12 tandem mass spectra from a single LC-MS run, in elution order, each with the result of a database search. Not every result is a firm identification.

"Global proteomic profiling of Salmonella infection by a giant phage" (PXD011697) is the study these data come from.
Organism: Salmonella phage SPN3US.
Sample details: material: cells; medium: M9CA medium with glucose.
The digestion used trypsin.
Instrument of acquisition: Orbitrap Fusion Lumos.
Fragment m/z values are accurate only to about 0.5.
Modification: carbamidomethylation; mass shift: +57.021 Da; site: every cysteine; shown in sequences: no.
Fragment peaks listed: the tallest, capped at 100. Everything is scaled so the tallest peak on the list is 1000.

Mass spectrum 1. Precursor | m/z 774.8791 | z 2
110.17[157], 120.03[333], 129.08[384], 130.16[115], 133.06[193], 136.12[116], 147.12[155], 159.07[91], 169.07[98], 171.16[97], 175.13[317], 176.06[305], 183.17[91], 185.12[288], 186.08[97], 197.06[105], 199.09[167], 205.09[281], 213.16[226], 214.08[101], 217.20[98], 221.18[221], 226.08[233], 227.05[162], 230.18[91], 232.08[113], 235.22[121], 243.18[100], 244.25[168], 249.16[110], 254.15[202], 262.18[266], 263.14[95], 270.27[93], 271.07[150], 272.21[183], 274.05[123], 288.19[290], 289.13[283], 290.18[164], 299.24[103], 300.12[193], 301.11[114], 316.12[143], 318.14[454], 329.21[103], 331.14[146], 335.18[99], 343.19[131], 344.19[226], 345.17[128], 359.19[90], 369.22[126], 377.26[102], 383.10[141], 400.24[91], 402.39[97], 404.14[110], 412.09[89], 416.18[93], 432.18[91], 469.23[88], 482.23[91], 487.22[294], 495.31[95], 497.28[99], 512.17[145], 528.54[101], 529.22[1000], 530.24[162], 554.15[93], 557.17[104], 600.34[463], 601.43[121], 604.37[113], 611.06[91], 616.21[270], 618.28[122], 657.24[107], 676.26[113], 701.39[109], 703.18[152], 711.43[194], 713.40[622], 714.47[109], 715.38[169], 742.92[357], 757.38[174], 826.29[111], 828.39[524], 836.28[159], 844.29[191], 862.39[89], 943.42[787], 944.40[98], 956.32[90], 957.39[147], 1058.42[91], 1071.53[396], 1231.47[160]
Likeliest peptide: M[Oxidation]GLCKDDLAPSLGR (prob. 99%)
Elemental formula: C63H109N19O22S2; Calculated mass: 1547.7436 Da; Mass error: +0.0 ppm
Ion assignments: y1 175.13 | y2 232.08 | y3 345.17 | y4 432.18 | y5 529.22 | y6 600.34 | y7 713.40 | y8 828.39 | y9 943.42 | y10 1071.53 | y11 1231.47 | y13 2+ 701.39 | b2 205.09 | b3 318.14 | b7 836.28 | b3-H2O 300.12 | b6-H2O 703.18 | a1 120.03 | y5 M+1 530.24 | y6 M+1 601.43 | y7 M+1 714.47 | y9 M+1 944.40

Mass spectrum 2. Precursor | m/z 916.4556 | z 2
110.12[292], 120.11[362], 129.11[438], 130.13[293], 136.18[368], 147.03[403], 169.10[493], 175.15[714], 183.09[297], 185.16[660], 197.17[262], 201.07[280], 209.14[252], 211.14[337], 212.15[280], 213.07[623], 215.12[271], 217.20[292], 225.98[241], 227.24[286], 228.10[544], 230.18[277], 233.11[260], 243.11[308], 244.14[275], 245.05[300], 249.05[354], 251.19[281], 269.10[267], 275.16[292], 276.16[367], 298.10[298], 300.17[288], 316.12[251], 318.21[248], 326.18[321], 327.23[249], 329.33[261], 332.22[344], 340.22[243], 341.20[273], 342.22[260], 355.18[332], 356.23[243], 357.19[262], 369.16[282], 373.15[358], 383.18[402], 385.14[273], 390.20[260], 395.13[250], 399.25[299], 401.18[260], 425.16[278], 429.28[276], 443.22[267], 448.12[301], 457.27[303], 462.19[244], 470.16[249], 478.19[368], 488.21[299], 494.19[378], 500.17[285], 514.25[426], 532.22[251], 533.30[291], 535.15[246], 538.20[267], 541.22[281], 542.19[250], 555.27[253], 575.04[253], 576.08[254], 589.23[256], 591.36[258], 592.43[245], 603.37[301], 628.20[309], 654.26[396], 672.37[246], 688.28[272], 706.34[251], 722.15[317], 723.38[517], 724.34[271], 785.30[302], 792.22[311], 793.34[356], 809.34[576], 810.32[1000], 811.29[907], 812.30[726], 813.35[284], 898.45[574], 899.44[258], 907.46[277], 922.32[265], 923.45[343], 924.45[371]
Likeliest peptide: QYHVEQLAAMNVSDVK (prob. 55%)
Ion assignments: y1 147.03 | y4 448.12 | y7 792.22 | b3 429.28 | b6 785.30 | b7 898.45 | y1-H2O 129.11 | y2-H2O 228.10 | b2-NH3 275.16 | a3 401.18 | a4 500.17 | prec-H2O 2+ 907.46 | imm(H) 110.12 | imm(Y) 136.18 | b7 M+1 899.44

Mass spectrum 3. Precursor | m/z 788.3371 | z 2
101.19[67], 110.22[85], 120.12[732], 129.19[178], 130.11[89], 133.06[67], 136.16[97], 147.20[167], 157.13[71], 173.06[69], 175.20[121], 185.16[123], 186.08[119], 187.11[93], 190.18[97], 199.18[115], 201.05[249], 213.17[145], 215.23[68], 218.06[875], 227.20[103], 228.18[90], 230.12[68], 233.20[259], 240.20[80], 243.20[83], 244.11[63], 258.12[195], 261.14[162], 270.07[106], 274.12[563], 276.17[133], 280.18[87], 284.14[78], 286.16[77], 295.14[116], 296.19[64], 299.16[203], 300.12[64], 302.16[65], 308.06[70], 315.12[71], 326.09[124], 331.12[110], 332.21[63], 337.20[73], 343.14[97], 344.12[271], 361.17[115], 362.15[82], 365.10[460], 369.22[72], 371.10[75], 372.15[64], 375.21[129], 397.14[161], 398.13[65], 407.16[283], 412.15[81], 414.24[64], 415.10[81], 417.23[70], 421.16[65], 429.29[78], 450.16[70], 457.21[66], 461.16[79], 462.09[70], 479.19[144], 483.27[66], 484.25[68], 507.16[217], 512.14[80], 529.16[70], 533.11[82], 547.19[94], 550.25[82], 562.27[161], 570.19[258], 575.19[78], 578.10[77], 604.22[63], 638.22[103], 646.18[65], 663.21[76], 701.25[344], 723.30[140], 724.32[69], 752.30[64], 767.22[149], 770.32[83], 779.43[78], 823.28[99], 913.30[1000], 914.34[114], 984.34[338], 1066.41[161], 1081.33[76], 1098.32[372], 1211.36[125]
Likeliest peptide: GCFLNAPDMYMEK (prob. 99%)
Elemental formula: C68H102N16O21S3; Calculated mass: 1574.6568 Da; Mass error: +1.8 ppm
Ion assignments: y1 147.20 | y2 276.17 | y3 407.16 | y4 570.19 | y5 701.25 | y7 913.30 | y7 2+ 457.21 | y8 984.34 | y9 1098.32 | y10 1211.36 | b2 218.06 | b3 365.10 | b6 663.21 | y2-H2O 258.12 | y9-NH3 1081.33 | b4-NH3 461.16 | b5-NH3 575.19 | b6-NH3 646.18 | a3 337.20 | a4 450.16 | prec-H2O 2+ 779.43 | imm(F) 120.12 | imm(Y) 136.16 | y7 M+1 914.34

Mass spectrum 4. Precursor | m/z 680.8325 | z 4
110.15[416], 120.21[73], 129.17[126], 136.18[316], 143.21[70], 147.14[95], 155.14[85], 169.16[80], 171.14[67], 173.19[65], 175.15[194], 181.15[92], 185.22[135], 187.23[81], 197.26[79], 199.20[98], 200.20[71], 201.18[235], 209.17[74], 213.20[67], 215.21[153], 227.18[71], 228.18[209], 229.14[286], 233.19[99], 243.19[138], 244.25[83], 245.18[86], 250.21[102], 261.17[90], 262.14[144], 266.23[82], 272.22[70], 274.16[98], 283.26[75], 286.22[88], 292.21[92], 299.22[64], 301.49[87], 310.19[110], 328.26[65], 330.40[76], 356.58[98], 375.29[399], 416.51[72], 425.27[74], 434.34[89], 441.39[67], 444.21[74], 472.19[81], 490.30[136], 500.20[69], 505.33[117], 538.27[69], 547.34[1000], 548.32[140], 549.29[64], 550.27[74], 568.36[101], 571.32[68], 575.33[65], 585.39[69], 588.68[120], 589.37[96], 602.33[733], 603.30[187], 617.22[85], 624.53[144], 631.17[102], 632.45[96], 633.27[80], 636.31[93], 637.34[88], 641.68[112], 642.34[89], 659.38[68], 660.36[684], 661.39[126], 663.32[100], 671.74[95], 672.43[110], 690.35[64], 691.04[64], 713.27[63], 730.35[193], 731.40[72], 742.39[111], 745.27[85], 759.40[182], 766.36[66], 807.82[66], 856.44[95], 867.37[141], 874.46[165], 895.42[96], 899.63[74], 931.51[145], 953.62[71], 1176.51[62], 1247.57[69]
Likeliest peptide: GGLM[Oxidation]NYYGTTYHVAPVIHQPGICR (prob. 99%)
Elemental formula: C121H182N34O34S2; Calculated mass: 2719.2999 Da; Mass error: +0.4 ppm; Protein match: Uncharacterized protein (SPN3US_0077, G5DEH0)
Ion assignments: y1 175.15 | y4 505.33 | y5 602.33 | y6 730.35 | y7 867.37 | y7 2+ 434.34 | y10 1176.51 | y11 2+ 624.53 | y13 2+ 742.39 | y15 2+ 874.46 | y17 2+ 953.62 | y17 3+ 636.31 | b3 228.18 | b4 375.29 | y5-NH3 585.39 | y6-NH3 713.27 | b5-NH3 472.19 | imm(H) 110.15 | imm(Y) 136.18 | y5 M+1 603.30 | y6 M+1 731.40

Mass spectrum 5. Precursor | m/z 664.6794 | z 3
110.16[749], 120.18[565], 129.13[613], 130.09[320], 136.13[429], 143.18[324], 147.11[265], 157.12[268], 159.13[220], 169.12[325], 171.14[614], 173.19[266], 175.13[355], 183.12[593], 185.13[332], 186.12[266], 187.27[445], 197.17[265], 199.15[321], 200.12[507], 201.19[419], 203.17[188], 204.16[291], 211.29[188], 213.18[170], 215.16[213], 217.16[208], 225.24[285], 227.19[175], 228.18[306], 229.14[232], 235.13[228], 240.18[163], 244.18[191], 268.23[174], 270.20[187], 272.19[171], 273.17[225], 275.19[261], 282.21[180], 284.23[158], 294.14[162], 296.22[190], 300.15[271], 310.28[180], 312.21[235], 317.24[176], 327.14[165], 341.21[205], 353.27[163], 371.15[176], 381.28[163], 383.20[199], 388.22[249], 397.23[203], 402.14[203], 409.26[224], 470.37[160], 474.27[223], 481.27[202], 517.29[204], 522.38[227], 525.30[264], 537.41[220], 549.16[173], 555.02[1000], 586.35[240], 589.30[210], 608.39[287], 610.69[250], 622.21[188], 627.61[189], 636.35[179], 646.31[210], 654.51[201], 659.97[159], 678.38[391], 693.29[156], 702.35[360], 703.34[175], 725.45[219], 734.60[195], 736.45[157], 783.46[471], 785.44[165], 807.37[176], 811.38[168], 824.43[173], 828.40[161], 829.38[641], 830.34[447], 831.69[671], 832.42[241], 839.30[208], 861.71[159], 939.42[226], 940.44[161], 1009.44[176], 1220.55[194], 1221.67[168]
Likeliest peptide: ESLPPLTAVNMHLDEVAR (prob. 99%)
Elemental formula: C86H142N24O28S; Calculated mass: 1991.0146 Da; Mass error: +0.9 ppm
Ion assignments: y1 175.13 | y4 474.27 | y5 589.30 | y6 702.35 | y7 839.30 | y12 2+ 678.38 | y14 2+ 783.46 | y15 2+ 831.69 | y15 3+ 555.02 | b2 217.16 | b15 2+ 824.43 | y1-H2O 157.12 | y2-H2O 228.18 | b2-H2O 199.15 | b3-H2O 312.21 | b4-H2O 409.26 | imm(H) 110.16 | y6 M+1 703.34

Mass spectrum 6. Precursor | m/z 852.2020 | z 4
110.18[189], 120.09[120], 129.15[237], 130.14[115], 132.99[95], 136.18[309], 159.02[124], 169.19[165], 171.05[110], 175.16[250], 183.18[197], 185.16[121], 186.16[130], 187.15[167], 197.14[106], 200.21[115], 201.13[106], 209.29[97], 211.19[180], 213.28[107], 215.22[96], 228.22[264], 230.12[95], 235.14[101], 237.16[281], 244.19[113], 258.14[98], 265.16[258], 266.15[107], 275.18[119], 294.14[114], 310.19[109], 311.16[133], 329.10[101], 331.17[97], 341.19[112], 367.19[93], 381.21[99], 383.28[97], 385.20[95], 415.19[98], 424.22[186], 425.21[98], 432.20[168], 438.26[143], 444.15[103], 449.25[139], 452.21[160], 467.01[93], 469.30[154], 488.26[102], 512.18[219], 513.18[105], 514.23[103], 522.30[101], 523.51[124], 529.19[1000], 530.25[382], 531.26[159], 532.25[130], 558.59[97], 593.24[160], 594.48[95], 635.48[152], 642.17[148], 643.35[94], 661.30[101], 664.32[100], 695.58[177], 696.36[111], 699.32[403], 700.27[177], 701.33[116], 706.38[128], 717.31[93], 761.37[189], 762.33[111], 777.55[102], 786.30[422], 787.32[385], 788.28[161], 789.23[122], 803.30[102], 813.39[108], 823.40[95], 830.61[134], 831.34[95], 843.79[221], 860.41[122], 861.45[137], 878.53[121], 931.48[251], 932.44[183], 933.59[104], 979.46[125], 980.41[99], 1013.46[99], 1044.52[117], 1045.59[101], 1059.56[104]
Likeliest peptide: VTNHPLVVALCNAYGKPLVSTSANLSGLPPCR (prob. 99%)
Elemental formula: C149H245N43O44S2; Calculated mass: 3404.7697 Da; Mass error: +2.7 ppm
Ion assignments: y1 175.16 | y3 432.20 | y4 529.19 | y6 699.32 | y7 786.30 | y9 1013.46 | b4 452.21 | b5 2+ 275.18 | b7 761.37 | b7 2+ 381.21 | b8 860.41 | b9 931.48 | y4-NH3 512.18 | y20 2+ or b10 1044.52 | imm(Y) 136.18 | y4 M+1 530.25 | y6 M+1 700.27 | b7 M+1 762.33 | b9 M+1 932.44

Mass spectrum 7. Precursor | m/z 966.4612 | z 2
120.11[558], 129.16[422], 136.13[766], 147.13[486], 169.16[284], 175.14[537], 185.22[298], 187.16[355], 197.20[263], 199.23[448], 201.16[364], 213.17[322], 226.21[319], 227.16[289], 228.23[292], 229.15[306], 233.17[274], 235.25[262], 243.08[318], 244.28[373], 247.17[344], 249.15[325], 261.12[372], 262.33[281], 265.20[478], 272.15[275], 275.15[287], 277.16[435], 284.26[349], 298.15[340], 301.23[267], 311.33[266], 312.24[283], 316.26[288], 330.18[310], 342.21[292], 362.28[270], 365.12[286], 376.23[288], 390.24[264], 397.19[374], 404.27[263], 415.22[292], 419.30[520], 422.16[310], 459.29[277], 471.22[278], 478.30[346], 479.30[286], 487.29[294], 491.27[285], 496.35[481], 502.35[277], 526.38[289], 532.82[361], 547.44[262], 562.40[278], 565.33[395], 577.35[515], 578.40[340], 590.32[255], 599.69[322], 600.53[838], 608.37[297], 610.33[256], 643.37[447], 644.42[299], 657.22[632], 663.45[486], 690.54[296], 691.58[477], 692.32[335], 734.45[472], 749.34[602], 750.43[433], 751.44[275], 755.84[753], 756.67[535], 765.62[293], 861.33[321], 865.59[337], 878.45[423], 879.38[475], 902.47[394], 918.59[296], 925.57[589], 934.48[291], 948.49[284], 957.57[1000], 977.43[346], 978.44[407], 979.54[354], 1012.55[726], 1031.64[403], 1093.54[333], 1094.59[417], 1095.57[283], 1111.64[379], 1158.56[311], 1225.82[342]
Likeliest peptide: EYEEGVNVFMATASGTVK (prob. 99%)
Elemental formula: C84H130N20O30S; Calculated mass: 1930.8982 Da; Mass error: +5.0 ppm
Ion assignments: y1 147.13 | y5 491.27 | y6 562.40 | y7 663.45 | y8 734.45 | y9 865.59 | y10 1012.55 | y11 1111.64 | y12 1225.82 | y14 2+ 691.58 | b3 422.16 | b5 608.37 | y1-H2O 129.16 | y2-H2O 228.23 | b2-H2O 275.15 | b5-H2O 590.32 | a2 265.20 | y4 or b3-H2O 404.27 | prec-H2O 2+ 957.57 | imm(F) 120.11 | imm(Y) 136.13

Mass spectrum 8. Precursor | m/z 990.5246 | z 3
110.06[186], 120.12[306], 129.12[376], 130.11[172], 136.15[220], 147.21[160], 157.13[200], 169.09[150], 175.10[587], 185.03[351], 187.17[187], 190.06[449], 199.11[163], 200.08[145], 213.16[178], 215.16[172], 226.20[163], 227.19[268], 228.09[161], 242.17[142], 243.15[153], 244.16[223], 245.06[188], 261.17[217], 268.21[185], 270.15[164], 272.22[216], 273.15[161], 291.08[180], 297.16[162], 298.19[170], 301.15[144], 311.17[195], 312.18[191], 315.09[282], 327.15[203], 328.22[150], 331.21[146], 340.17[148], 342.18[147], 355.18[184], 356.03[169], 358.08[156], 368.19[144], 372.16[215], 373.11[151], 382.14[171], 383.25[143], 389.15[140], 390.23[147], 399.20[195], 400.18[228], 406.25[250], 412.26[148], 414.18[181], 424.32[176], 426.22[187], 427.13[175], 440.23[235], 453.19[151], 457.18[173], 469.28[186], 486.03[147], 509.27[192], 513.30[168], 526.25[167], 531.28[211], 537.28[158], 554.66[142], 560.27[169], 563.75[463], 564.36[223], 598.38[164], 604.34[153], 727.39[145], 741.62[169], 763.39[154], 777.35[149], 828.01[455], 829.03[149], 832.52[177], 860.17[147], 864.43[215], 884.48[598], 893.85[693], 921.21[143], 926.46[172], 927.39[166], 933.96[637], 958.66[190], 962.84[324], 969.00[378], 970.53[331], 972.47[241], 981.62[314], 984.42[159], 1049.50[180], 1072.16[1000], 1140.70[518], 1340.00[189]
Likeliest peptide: [Acetyl]-M[Oxidation]TPSSQHYLVITALGADRPGIVNTITR (prob. 99%)
Elemental formula: C129H213N37O41S; Calculated mass: 2968.5440 Da; Mass error: +2.7 ppm
Ion assignments: y1 175.10 | y3 389.15 | y5 604.34 | y9 970.53 | y10 2+ 563.75 | y15 2+ 777.35 | y16 2+ 828.01 | y17 2+ 884.48 | y18 2+ 933.96 | y20 2+ 1072.16 | y21 2+ 1140.70 | y25 3+ 893.85 | b1 190.06 | b2 291.08 | b7 2+ 414.18 | y1-H2O 157.13 | b8-H2O 972.47 | imm(H) 110.06 | imm(Y) 136.15

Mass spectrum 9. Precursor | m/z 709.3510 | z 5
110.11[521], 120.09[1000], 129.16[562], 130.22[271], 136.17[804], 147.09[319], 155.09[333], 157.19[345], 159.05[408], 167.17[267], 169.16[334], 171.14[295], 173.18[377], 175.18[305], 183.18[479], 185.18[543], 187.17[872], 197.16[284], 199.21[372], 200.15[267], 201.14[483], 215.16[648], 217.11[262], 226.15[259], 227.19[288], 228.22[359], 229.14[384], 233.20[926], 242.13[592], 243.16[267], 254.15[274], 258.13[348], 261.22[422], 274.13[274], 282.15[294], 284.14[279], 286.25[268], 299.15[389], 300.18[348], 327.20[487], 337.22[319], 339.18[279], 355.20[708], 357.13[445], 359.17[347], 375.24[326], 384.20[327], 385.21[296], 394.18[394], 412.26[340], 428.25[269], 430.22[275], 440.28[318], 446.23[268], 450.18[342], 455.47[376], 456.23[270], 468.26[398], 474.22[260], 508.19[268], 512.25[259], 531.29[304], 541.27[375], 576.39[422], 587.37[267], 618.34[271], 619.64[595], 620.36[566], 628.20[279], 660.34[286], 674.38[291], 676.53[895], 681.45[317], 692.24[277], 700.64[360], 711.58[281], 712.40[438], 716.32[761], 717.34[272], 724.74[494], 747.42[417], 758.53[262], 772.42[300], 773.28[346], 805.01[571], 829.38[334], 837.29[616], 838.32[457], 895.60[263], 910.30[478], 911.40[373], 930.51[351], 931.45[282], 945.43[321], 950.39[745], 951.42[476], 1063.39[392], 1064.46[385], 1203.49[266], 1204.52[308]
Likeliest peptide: IFPSNIEFSGREDESILDAALSAGIHLEHSCK (prob. 90%)
Elemental formula: C154H240N42O52S; Calculated mass: 3541.7147 Da; Mass error: +1.1 ppm
Ion assignments: y1 147.09 | y3 394.18 | y4 531.29 | y5 660.34 | y6 773.28 | y7 910.30 | y8 2+ 512.25 | b2 261.22 | a2 233.20 | imm(H) 110.11 | imm(F) 120.09

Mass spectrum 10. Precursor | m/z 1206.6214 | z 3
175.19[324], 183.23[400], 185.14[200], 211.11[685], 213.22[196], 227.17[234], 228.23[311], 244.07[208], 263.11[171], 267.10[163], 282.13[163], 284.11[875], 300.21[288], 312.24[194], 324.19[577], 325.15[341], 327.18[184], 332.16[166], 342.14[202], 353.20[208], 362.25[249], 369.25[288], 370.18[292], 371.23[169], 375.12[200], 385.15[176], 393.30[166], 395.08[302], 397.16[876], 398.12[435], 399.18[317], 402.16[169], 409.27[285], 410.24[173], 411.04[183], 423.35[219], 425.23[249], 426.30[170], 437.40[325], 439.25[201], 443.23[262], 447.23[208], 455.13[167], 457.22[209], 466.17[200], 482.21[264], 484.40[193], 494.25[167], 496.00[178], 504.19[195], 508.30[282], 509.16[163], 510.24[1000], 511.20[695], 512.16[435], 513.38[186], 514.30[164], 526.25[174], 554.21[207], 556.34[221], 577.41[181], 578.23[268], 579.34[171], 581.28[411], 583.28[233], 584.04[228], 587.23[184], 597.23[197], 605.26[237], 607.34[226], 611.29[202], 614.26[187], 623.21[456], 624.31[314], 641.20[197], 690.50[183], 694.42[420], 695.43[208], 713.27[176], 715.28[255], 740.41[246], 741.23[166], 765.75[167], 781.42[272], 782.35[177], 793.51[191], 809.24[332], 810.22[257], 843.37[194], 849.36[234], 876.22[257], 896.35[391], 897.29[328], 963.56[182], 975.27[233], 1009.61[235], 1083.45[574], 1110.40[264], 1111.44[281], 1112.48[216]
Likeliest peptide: DAPLLIAVTVLTSM[Oxidation]ETSDLHDLGVTLSPAEHAER (prob. 90%)
Elemental formula: C156H257N41O55S; Calculated mass: 3616.8294 Da; Mass error: +3.6 ppm
Ion assignments: y1 175.19 | y3 375.12 | y4 512.16 | y5 641.20 | y7 809.24 | y8 896.35 | y13 2+ 690.50 | b3 284.11 | b4 397.16 | b5 510.24 | b7 694.42 | b8 793.51 | a5 482.21 | y11 2+ or b6-H2O 605.26 | b6 or y5-H2O 623.21 | b7 M+1 695.43

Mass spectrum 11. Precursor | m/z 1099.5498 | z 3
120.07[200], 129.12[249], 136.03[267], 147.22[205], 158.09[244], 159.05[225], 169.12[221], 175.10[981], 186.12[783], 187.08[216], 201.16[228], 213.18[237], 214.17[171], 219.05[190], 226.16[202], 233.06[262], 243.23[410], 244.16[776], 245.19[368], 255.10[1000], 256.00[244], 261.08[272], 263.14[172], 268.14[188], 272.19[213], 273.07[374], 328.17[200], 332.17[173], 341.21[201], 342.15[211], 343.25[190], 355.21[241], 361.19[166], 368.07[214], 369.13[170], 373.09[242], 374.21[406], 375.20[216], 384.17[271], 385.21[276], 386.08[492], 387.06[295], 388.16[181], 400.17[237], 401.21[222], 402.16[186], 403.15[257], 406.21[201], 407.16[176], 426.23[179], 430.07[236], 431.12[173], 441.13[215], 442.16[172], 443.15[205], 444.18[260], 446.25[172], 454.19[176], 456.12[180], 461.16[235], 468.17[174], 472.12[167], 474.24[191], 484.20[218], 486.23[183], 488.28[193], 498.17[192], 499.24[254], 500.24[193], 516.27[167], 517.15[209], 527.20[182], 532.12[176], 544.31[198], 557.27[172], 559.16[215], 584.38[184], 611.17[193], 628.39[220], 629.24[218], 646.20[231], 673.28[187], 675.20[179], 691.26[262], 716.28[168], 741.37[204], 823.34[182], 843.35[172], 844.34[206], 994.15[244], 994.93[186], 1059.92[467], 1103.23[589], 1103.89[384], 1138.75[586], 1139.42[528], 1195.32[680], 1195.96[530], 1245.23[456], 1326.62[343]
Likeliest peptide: NASMLEYVIASMQNVQALRPFLEQCIDR (prob. 90%)
Elemental formula: C142H230N40O44S3; Calculated mass: 3295.6152 Da; Mass error: +3.8 ppm; Protein match: Putative virion structural protein 5 (SPN3US_0051, G5DEE4)
Ion assignments: y1 175.10 | y3 403.15 | y5 691.26 | y16 2+ 994.15 | y17 2+ 1059.92 | y18 2+ 1103.23 | y19 2+ 1138.75 | y20 2+ 1195.32 | y22 2+ 1326.62 | b2 186.12 | b3 273.07 | b5 517.15 | b6 646.20 | y3-H2O 385.21 | y5-H2O 673.28 | b3-H2O 255.10 | b5-H2O 499.24 | a2 or y1-NH3 158.09 | b4-H2O or y3-NH3 386.08 | imm(F) 120.07 | imm(Y) 136.03

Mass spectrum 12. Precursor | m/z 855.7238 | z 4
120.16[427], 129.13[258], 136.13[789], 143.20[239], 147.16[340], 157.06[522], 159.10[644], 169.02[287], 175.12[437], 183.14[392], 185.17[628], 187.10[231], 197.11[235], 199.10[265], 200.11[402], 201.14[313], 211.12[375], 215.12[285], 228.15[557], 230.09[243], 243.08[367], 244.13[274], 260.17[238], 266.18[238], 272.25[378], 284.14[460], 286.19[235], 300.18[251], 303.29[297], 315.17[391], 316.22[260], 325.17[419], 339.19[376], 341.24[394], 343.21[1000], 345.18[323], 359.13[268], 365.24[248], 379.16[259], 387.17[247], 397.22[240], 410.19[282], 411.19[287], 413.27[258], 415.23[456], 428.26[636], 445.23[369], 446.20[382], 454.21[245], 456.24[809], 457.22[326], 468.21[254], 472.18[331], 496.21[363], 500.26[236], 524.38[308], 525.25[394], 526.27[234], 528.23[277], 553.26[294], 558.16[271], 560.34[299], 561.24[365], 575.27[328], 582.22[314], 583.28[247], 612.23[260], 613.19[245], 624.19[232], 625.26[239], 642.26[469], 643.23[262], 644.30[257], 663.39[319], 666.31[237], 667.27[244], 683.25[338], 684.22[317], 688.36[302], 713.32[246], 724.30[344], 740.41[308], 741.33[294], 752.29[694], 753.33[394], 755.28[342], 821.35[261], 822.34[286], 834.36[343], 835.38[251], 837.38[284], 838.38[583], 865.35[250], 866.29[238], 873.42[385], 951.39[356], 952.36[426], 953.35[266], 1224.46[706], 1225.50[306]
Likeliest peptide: AITGLPLPAPVINAPSVMINLIGSELNYDWLK (prob. 90%)
Elemental formula: C159H255N37O44S; Calculated mass: 3418.8574 Da; Mass error: +2.5 ppm
Ion assignments: y1 147.16 | y2 260.17 | y3 446.20 | y4 561.24 | y5 724.30 | y6 838.38 | y7 951.39 | y10 1224.46 | b2 185.17 | b3 286.19 | b4 343.21 | b5 456.24 | b6 553.26 | b7 666.31 | y1-H2O 129.13 | y6-NH3 821.35 | b4-H2O 325.17 | a2 157.06 | imm(Y) 136.13 | imm(W) 159.10 | b5 M+1 457.22 | y10 M+1 1225.50